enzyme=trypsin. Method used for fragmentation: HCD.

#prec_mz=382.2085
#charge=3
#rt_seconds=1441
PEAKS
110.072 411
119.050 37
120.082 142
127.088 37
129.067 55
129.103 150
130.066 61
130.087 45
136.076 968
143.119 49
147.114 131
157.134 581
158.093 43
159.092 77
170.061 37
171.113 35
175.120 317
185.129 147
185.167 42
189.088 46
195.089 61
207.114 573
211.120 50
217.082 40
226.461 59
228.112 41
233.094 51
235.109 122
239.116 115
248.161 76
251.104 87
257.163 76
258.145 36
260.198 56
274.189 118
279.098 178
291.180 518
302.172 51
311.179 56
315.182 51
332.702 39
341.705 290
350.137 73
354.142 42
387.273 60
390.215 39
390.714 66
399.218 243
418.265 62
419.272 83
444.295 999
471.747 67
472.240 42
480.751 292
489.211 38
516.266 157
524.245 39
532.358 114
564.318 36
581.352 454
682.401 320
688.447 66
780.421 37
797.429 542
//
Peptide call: LAYDTHGIVR
Conf.: 99%
Alternative assignments: -
Chemical formula: C51H81N15O15
Mass error: +0.0 ppm
Explained intensity: 82%
Backbone bonds with an ion: 9 of 9
Order not shown by the fragments: none
Assigned peaks: 110.072 imm(H), 136.076 imm(Y), 143.119 internal-GI-CO, 157.134 a2, 158.093 y1-NH3, 171.113 internal-GI, 175.120 y1, 185.129 b2, 189.088 internal-DT-CO, 195.089 internal-HG, 207.114 internal-AY-CO, 211.120 internal-TH-CO, 217.082 internal-DT, 235.109 internal-AY, 239.116 internal-TH, 251.104 internal-YD-CO, 257.163 y2-NH3, 274.189 y2, 279.098 internal-YD, 291.180 y5²⁺, 332.702 y6-H2O²⁺, 341.705 y6²⁺, 350.137 internal-AYD, 354.142 internal-DTH, 387.273 y3, 390.215 y7-H2O²⁺, 399.218 y7²⁺, 444.295 y4, 471.747 y8-H2O²⁺, 472.240 y8-NH3²⁺, 480.751 y8²⁺, 516.266 y9²⁺, 581.352 y5, 682.401 y6, 797.429 y7